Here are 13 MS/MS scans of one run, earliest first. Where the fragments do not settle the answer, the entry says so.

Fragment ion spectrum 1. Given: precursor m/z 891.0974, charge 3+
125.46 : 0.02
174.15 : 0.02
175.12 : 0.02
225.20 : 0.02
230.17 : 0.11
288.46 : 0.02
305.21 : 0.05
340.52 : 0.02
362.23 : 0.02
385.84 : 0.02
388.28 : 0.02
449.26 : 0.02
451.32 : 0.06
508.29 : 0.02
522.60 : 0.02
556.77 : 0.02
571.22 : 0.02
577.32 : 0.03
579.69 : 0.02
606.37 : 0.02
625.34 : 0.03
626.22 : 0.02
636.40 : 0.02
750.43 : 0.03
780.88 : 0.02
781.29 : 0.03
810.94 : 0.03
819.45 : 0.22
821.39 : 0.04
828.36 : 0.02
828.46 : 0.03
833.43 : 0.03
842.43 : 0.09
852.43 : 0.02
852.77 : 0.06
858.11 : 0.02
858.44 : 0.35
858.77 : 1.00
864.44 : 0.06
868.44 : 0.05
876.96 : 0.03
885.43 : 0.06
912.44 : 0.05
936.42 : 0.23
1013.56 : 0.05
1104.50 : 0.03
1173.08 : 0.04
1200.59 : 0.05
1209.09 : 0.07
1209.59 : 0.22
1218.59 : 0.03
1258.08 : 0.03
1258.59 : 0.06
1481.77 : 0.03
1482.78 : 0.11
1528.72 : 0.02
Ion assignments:
ion	m/z
y1+	451.32
y4+	636.40
y5+	750.43
y14++	868.44
b1+	362.23
b2+	449.26
b3+	577.32
b5+	821.39
b6+	936.42
b8+	1104.50
b12++	780.88
y6-H3PO4+	819.45
y8-H3PO4+	1013.56
y15-H3PO4++	876.96
b10-H2O+	1258.59
b15-H3PO4++	912.44
precursor-H3PO4+++	858.44
precursor-NH3+++	885.43
int. PAATQR	625.34
intact tag	305.21
precursor-H3PO4+++ isotope	858.77
Call: [TMTpro]-GSQEDDPAATQRPPS[Phospho]NGGAK[TMTpro] [strong]; or [TMTpro]-GSQEDDPAAT[Phospho]QRPPSNGGAK[TMTpro] [very weak]
Too few site-determining ions to place the modification firmly.
Chemical formula: C95[13C]14H178N29[15N]4O42P
Theoretical neutral mass: 2670.2896 Da
Matched intensity: 64%
Protein match: Transcription factor 20 (TCF20, Q9UGU0)
Precursor neutral mass: 2670.270 Da

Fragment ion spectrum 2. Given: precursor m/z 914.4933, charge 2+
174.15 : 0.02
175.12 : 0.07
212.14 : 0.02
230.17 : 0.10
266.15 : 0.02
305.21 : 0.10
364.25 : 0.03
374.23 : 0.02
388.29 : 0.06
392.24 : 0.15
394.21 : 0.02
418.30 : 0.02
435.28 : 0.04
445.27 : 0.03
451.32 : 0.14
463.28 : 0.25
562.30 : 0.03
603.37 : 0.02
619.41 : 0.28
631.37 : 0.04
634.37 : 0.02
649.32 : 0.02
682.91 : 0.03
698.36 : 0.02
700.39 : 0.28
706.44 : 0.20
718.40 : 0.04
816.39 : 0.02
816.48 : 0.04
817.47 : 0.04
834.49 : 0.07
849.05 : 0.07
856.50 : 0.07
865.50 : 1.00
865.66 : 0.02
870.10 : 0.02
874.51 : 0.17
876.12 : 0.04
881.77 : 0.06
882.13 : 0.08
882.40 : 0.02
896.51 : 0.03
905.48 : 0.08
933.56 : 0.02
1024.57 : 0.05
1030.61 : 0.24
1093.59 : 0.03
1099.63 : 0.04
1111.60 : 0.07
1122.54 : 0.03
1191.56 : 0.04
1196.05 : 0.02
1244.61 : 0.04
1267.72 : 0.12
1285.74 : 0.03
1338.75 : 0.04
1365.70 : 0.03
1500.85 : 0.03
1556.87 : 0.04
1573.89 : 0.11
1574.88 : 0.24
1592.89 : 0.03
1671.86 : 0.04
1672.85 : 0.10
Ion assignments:
ion	m/z
y1+	451.32
y3+	619.41
y4+	706.44
y5+	834.49
y6+	933.56
y7+	1030.61
y10+	1365.70
b1+	392.24
b2+	463.28
b4+	631.37
b8+	1122.54
y5-H2O+	816.48
y5-NH3+	817.47
y8-H3PO4+	1099.63
y10-H3PO4+	1267.72
y10-H3PO4++	634.37
y11-H3PO4+	1338.75
b2-H2O+	445.27
b5-H3PO4+	700.39
b7-H3PO4+	896.51
b8-H3PO4+	1024.57
b9-H3PO4+	1111.60
b9-H2O+	1191.56
a1+	364.25
a2+	435.28
precursor-H3PO4++	865.50
precursor-H2O++	905.48
intact tag	305.21
Call: [TMTpro]-SAPAS[Phospho]PVQSPAK[TMTpro] [very strong]
Chemical formula: C65[13C]14H133N16[15N]4O26P
Theoretical neutral mass: 1826.9789 Da
Matched intensity: 66%
Protein match: Beta-adducin (ADD2, P35612)
Precursor neutral mass: 1826.972 Da

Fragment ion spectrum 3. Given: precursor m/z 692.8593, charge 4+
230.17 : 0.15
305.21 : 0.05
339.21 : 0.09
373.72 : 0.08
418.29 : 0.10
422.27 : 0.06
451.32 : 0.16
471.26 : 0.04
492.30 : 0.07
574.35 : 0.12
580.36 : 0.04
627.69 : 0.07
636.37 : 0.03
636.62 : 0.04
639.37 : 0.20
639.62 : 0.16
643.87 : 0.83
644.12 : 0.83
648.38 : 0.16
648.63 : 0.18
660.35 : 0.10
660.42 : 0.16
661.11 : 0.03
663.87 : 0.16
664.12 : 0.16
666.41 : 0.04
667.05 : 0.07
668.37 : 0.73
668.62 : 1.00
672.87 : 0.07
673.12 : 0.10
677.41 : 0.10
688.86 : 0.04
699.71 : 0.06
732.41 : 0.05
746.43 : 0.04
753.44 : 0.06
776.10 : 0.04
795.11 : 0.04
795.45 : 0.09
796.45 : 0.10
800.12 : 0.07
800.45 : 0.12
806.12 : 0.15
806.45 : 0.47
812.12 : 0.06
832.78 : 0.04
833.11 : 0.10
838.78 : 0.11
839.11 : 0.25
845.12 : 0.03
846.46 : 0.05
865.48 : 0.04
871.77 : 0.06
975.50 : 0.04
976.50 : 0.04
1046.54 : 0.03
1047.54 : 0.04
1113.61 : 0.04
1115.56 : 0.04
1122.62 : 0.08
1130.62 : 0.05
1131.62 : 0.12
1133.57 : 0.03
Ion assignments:
ion	m/z
y1+	451.32
y3+	666.41
y4+	753.44
y9++	795.45
y13+++	699.71
b1+	418.29
b5++	471.26
y11-H3PO4++	865.48
b3-H3PO4+	574.35
b5-H3PO4++	422.27
b14-H3PO4++	1046.54
precursor-H3PO4++++	668.37
intact tag	305.21
precursor-H3PO4++++ isotope	668.62
Call: [TMTpro]-LSS[Phospho]LRAS[Phospho]TSK[TMTpro]SESSQK[TMTpro] [weak]; or [TMTpro]-LS[Phospho]SLRAS[Phospho]TSK[TMTpro]SESSQK[TMTpro] [very weak]; or [TMTpro]-LSS[Phospho]LRASTS[Phospho]K[TMTpro]SESSQK[TMTpro] [very weak]; or [TMTpro]-LSS[Phospho]LRASTSK[TMTpro]S[Phospho]ESSQK[TMTpro] [very weak]
Too few site-determining ions to place the modification firmly.
Precursor neutral mass: 2767.408 Da

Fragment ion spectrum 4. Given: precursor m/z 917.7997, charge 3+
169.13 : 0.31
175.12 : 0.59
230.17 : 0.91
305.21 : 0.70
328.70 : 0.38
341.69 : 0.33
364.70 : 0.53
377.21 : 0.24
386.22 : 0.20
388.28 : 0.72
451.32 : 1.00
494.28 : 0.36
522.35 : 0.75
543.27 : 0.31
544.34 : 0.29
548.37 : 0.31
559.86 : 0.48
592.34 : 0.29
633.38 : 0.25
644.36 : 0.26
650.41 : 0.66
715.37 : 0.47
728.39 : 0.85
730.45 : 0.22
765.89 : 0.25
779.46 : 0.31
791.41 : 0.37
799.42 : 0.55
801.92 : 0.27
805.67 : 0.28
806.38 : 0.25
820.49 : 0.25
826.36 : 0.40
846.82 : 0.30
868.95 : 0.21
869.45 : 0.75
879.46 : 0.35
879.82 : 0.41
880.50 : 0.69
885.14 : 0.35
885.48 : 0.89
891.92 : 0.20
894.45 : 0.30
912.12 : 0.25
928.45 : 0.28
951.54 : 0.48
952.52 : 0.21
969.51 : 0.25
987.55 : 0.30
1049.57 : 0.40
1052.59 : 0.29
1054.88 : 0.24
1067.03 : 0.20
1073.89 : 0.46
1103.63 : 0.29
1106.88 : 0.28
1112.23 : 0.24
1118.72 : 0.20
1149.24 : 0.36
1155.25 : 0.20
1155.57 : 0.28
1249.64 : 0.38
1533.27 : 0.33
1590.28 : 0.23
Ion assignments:
ion	m/z
y1+	451.32
y2+	522.35
y3+	650.41
y4+	779.46
y5+	880.50
y6+	951.54
y7+	1052.59
b6++	543.27
y3-NH3+	633.38
b4-H3PO4+	730.45
b6-H3PO4+	987.55
b6-H3PO4++	494.28
b8-H3PO4++	592.34
b10-H3PO4++	715.37
b11-H3PO4++	765.89
b11-NH3++	806.38
b13-H2O++	891.92
precursor-H3PO4+++	885.14
precursor-NH3+++	912.12
intact tag	305.21
precursor-H3PO4+++ isotope	885.48
Call: [TMTpro]-RSLS[Phospho]EQPVMDTATATEQAK[TMTpro] [moderate]; or [TMTpro]-RS[Phospho]LSEQPVMDTATATEQAK[TMTpro] [very weak]
Too few site-determining ions to place the modification firmly.
Protein match: Negative elongation factor E (NELFE, P18615)
Precursor neutral mass: 2750.377 Da

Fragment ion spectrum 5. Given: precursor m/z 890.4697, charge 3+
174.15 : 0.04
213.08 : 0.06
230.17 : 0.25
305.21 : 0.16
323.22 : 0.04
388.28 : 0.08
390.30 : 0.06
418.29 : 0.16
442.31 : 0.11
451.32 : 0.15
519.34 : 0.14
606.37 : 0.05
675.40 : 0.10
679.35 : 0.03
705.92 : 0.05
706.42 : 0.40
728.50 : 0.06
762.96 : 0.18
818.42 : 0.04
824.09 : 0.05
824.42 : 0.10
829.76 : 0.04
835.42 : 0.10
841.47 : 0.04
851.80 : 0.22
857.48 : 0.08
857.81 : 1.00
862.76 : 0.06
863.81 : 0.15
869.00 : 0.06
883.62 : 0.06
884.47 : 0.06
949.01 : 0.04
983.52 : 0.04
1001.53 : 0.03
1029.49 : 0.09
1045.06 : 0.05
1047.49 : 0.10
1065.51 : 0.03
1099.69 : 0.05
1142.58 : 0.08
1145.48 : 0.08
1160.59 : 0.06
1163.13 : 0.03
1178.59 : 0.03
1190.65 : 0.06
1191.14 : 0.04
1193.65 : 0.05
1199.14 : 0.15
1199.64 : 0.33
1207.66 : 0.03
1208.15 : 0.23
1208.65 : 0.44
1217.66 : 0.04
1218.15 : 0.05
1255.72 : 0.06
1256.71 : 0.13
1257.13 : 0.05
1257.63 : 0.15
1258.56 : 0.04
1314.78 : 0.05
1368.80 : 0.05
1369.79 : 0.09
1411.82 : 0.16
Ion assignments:
ion	m/z
y1+	451.32
y2+	883.62
y2++	442.31
y4+	1099.69
y6+	1314.78
y7+	1411.82
y7++	706.42
y8++	762.96
y10++	869.00
y11++	949.01
b1+	418.29
b2+	519.34
b3+	606.37
b7+	1145.48
b8+	1258.56
y12-H3PO4++	983.52
b4-H3PO4+	675.40
b5-H3PO4+	835.42
b7-H3PO4+	1047.49
b8-H3PO4+	1160.59
b9-H3PO4+	1257.63
a1+	390.30
precursor-H3PO4+++	857.81
precursor-H2O+++	884.47
int. PD	213.08
intact tag	305.21
Call: [TMTpro]-LTSS[Phospho]C[Carbamidomethyl]PDLPSQTDK[TMTpro]K[TMTpro] [very strong]
Chemical formula: C93[13C]21H193N22[15N]6O39PS
Theoretical neutral mass: 2668.3965 Da
Matched intensity: 51%
Protein match: Syntaxin-17 (STX17, P56962)
Precursor neutral mass: 2668.387 Da

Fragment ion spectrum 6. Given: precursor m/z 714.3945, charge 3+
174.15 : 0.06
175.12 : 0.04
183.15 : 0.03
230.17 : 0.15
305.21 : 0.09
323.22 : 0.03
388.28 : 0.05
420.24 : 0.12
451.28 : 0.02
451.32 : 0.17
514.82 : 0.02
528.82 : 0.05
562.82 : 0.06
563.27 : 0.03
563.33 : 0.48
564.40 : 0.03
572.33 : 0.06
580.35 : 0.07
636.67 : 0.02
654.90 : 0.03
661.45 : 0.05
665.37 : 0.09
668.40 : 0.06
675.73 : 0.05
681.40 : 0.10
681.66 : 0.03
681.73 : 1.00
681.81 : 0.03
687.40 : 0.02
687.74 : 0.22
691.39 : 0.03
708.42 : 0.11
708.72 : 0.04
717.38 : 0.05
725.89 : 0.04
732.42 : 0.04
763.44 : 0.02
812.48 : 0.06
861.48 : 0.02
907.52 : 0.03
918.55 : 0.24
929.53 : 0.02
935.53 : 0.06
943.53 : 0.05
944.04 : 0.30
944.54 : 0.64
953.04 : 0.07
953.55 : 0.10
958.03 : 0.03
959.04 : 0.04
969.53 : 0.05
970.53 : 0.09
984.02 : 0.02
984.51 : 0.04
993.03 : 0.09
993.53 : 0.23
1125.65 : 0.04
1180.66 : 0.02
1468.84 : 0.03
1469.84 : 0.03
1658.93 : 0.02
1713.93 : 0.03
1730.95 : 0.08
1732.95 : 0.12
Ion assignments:
ion	m/z
y1+	451.32
y2+	580.35
y3+	708.42
y5+	918.55
y9++	861.48
b1+	420.24
b4++	528.82
b7++	717.38
y2-NH3+	563.33
y3-NH3+	691.39
y9-H3PO4++	812.48
b5-H3PO4+	1125.65
b7-H3PO4++	668.40
b8-H3PO4++	732.42
precursor-H3PO4+++	681.73
precursor-NH3+++	708.72
intact tag	305.21
Call: [TMTpro]-DGK[TMTpro]FS[Phospho]PIQEK[TMTpro] [very strong]
Chemical formula: C75[13C]21H157N16[15N]6O29P
Theoretical neutral mass: 2140.1751 Da
Matched intensity: 43%
Protein match: Mitotic checkpoint serine/threonine-protein kinase BUB1 (BUB1, O43683)
Precursor neutral mass: 2140.162 Da

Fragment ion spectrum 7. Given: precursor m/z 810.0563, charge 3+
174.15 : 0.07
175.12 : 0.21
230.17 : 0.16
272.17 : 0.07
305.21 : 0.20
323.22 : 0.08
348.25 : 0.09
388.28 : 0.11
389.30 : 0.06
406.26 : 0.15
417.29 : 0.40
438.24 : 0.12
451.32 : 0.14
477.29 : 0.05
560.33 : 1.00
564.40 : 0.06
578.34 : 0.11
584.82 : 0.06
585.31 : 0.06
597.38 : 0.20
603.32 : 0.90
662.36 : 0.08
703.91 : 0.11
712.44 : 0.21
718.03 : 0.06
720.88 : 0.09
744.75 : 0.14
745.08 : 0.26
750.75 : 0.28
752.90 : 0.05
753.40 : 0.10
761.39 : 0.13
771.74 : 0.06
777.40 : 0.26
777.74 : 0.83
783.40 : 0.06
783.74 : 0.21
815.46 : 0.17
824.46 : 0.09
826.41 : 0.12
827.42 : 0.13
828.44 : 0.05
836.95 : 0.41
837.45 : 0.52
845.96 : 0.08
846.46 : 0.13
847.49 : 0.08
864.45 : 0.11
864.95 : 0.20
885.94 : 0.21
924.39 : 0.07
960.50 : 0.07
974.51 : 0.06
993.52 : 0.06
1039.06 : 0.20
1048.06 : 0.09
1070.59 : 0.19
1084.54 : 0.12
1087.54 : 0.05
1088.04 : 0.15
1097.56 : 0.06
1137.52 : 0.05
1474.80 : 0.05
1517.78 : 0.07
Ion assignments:
ion	m/z
y1+	175.12
y5+	603.32
y8+	924.39
y13++	885.94
b1+	406.26
b2+	477.29
b8++	752.90
y5-H2O+	585.31
y8-H3PO4+	826.41
y13-H3PO4++	836.95
b3-H3PO4+	560.33
b7-H3PO4+	974.51
b8-H3PO4++	703.91
b11-H3PO4++	864.45
precursor-H3PO4+++	777.40
int. PPGYK[TMTpro]	847.49
intact tag	305.21
y13-H3PO4++ isotope	837.45
b11-H3PO4++ isotope	864.95
Call: [TMTpro]-TAT[Phospho]PPGYK[TMTpro]PGS[Phospho]PPSFR [strong]
Chemical formula: C92[13C]14H166N22[15N]4O34P2
Theoretical neutral mass: 2427.1886 Da
Matched intensity: 44%
Precursor neutral mass: 2427.147 Da

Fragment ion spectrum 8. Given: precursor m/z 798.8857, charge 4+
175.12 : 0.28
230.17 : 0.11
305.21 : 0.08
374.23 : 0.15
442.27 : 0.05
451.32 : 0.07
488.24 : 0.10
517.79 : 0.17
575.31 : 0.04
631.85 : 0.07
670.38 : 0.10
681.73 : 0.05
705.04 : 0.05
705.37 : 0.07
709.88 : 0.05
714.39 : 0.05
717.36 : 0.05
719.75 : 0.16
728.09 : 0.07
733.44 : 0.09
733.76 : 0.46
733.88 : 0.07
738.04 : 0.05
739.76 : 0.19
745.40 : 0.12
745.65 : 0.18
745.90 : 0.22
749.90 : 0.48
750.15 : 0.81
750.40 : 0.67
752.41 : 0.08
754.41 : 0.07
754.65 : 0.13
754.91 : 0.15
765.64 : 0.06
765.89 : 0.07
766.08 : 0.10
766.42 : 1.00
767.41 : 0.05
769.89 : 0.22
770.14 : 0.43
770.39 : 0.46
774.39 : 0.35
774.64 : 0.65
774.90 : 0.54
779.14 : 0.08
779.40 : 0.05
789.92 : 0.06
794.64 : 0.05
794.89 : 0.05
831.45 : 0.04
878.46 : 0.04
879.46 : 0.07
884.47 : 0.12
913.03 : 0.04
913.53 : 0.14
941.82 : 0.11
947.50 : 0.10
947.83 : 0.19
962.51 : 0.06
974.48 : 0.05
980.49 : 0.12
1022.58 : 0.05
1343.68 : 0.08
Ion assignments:
ion	m/z
y1+	175.12
y4+	488.24
y6++	517.79
y7++	575.31
y8++	631.85
b1+	442.27
b3+	670.38
b5+	884.47
y10-H3PO4++	709.88
y11-H3PO4++	766.42
b11-H3PO4++	789.92
precursor-H3PO4++++	774.39
precursor-NH3++++	794.64
intact tag	305.21
precursor-H3PO4++++ isotope	774.64
precursor-H3PO4++++ 2nd isotope	774.90
precursor-NH3++++ isotope	794.89
Call: [TMTpro]-HLDVDLDRQS[Phospho]LS[Phospho]SIDK[TMTpro]NPSER [weak]; or [TMTpro]-HLDVDLDRQS[Phospho]LSS[Phospho]IDK[TMTpro]NPSER [weak]
Too few site-determining ions to place the modification firmly.
Protein match: Brefeldin A-inhibited guanine nucleotide-exchange protein 2 (ARFGEF2, Q9Y6D5)
Precursor neutral mass: 3191.514 Da

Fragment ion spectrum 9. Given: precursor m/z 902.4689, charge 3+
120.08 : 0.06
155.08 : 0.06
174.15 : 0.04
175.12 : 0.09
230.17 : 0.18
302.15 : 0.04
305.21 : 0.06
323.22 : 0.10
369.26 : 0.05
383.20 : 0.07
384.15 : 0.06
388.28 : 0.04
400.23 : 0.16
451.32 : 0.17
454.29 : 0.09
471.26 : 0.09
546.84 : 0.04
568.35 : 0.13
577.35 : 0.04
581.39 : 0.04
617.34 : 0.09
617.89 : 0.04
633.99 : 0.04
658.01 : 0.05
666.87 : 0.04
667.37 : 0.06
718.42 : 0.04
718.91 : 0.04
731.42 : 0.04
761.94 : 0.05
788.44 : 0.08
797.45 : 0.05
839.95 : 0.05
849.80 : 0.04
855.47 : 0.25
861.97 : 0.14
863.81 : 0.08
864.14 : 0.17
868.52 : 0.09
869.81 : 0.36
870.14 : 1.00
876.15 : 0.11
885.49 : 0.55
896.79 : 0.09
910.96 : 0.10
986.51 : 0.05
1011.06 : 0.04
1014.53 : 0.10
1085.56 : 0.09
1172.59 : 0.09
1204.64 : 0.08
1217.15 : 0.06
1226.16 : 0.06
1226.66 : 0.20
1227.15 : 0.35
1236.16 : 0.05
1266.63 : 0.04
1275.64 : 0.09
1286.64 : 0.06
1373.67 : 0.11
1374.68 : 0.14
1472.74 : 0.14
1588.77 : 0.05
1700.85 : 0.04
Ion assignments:
ion	m/z
y1+	175.12
y4+	400.23
y5+	471.26
y7+	731.42
y8+	788.44
y9+	885.49
y10+	1014.53
y11+	1085.56
y12+	1172.59
y13+	1286.64
y14+	1373.67
y15+	1472.74
y17+	1700.85
b1++	369.26
b5++	617.34
b6++	666.87
b11++	910.96
y4-NH3+	383.20
b3-H3PO4++	454.29
b5-H3PO4++	568.35
b6-H3PO4++	617.89
b8-H3PO4++	718.42
b9-H3PO4++	761.94
b10-H3PO4++	797.45
b11-H3PO4++	861.97
b19-H3PO4++	1217.15
precursor-H3PO4+++	869.81
precursor-NH3+++	896.79
int. PG	155.08
int. PGF	302.15
Imm-F	120.08
intact tag	305.21
b6++ isotope	667.37
b8-H3PO4++ isotope	718.91
precursor-H3PO4+++ isotope	870.14
y14+ isotope	1374.68
Call: [TMTpro]-K[TMTpro]TS[Phospho]LDVSNSAEPGFLAPGAR [moderate]; or [TMTpro]-K[TMTpro]T[Phospho]SLDVSNSAEPGFLAPGAR [very weak]
Too few site-determining ions to place the modification firmly.
Protein match: Neuron navigator 1 (NAV1, Q8NEY1)
Precursor neutral mass: 2704.385 Da

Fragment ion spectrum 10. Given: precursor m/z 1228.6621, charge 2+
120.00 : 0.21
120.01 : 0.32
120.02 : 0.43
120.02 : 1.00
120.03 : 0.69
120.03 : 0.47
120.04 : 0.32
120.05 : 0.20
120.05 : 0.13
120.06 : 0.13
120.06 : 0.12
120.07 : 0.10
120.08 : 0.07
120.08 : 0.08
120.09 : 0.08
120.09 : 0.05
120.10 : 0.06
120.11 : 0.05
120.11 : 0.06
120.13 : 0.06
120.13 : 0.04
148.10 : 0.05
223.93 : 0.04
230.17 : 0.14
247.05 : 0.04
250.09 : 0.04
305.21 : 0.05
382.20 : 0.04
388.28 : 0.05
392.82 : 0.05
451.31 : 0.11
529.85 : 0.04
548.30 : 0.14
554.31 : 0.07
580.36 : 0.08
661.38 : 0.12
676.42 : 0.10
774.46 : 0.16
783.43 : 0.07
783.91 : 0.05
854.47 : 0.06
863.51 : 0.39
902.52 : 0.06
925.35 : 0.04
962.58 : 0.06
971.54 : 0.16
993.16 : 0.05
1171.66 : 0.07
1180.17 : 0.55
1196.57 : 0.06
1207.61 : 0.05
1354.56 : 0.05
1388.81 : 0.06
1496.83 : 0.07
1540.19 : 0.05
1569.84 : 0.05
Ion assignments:
ion	m/z
y1+	451.31
y2+	580.36
y5+	863.51
y6+	962.58
b2+	548.30
b3+	661.38
b4+	774.46
b5+	902.52
b6-H3PO4+	971.54
intact tag	305.21
Call: [TMTpro]-NEIIQS[Phospho]PISQVPSVEK[TMTpro] [strong]; or [TMTpro]-NEIIQSPIS[Phospho]QVPSVEK[TMTpro] [very weak]
Too few site-determining ions to place the modification firmly.
Chemical formula: C93[13C]14H181N22[15N]4O36P
Theoretical neutral mass: 2455.3221 Da
Matched intensity: 17%
Protein match: Zinc finger FYVE domain-containing protein 16 (ZFYVE16, Q7Z3T8)
Precursor neutral mass: 2455.310 Da

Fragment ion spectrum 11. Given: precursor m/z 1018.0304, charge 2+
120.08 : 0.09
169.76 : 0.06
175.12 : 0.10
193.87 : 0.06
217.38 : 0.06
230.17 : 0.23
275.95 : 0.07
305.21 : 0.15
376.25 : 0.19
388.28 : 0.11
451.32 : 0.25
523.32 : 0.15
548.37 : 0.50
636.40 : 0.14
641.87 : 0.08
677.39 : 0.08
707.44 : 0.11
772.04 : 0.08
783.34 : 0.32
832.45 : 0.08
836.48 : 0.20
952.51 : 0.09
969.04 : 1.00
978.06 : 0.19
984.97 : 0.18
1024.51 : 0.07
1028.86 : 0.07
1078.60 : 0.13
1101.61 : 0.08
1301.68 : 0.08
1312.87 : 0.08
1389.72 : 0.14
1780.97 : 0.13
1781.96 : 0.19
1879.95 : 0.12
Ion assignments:
ion	m/z
y1+	451.32
y2+	548.37
b1+	376.25
b2+	523.32
b3+	636.40
b4+	707.44
b5+	836.48
b7+	1078.60
y7-H3PO4+	1101.61
b10-H3PO4+	1389.72
precursor-H3PO4++	969.04
Imm-F	120.08
intact tag	305.21
Call: [TMTpro]-AFLAELEQNS[Phospho]PK[TMTpro] [very strong]
Chemical formula: C76[13C]14H146N17[15N]4O29P
Theoretical neutral mass: 2034.0684 Da
Matched intensity: 55%
Precursor neutral mass: 2034.046 Da

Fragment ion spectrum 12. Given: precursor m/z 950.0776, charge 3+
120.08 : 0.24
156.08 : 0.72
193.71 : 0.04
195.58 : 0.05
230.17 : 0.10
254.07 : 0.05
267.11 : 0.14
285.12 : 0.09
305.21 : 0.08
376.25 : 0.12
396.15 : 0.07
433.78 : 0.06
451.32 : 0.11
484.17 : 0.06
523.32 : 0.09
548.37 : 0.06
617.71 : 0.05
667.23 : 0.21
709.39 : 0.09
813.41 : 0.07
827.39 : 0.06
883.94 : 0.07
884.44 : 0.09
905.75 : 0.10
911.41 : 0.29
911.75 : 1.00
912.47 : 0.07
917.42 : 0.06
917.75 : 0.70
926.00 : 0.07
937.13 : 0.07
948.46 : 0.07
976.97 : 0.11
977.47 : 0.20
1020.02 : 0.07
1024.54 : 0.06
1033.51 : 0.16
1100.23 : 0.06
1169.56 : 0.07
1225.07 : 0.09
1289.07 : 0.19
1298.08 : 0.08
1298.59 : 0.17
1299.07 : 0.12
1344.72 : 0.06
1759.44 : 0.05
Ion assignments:
ion	m/z
y1+	156.08
y2+	285.12
b1+	376.25
b2+	523.32
b3+	709.39
b6+	1024.54
b12++	827.39
b13++	883.94
b14++	948.46
b15++	976.97
b16++	1033.51
y2-H2O+	267.11
y3-H2O+	396.15
b21-H3PO4++	1298.08
precursor-H3PO4+++	917.42
Imm-F	120.08
intact tag	305.21
b13++ isotope	884.44
b15++ isotope	977.47
b21-H3PO4++ isotope	1298.59
Call: [TMTpro]-AFWMAIGGDRDEIEGLSS[Phospho]DEEH [weak]; or [TMTpro]-AFWMAIGGDRDEIEGLS[Phospho]SDEEH [weak]
Too few site-determining ions to place the modification firmly.
Precursor neutral mass: 2847.211 Da

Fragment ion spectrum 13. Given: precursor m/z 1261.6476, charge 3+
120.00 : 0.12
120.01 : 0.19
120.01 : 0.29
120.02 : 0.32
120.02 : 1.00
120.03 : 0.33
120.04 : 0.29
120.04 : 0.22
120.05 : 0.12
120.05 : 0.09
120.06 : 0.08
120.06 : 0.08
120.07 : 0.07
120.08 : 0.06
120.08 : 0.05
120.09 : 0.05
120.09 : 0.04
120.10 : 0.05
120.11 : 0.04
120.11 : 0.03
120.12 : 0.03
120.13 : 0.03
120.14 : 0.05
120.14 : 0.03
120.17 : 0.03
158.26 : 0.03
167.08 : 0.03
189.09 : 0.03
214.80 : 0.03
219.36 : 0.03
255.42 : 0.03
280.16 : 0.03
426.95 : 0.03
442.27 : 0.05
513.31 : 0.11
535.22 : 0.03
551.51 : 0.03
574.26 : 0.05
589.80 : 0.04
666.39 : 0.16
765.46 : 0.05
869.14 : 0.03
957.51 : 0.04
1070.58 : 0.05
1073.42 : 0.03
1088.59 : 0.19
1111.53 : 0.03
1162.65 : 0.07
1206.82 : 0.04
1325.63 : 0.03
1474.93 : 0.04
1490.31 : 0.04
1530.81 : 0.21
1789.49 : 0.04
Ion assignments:
ion	m/z
y6+	666.39
y7+	765.46
y11+	1162.65
y15+	1530.81
b1+	442.27
b2+	513.31
b7+	1088.59
b6-H2O+	957.51
b7-H2O+	1070.58
Call: [TMTpro]-HAPTYTIPLS[Phospho]PVLS[Phospho]PTLPAEAPTAQVPPSLPR [weak]; or [TMTpro]-HAPTYTIPLS[Phospho]PVLSPT[Phospho]LPAEAPTAQVPPSLPR [very weak]
Too few site-determining ions to place the modification firmly.
Precursor neutral mass: 3781.921 Da

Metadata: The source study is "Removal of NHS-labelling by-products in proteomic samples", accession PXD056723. Species listed for the study: Homo sapiens and Bos taurus. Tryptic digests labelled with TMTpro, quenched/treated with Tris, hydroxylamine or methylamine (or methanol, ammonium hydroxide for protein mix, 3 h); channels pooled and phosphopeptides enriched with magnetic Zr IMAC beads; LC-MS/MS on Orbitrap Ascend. Sample details: strain: Expi293; material: cell line tryptic peptides; treatment: pooled quench conditions; extract: phosphopeptide enriched (Zr IMAC); pooled channels: Tris, hydroxylamine, methylamine quench. Proteins were digested with trypsin. Which instrument and fragmentation? Orbitrap Ascend and HCD.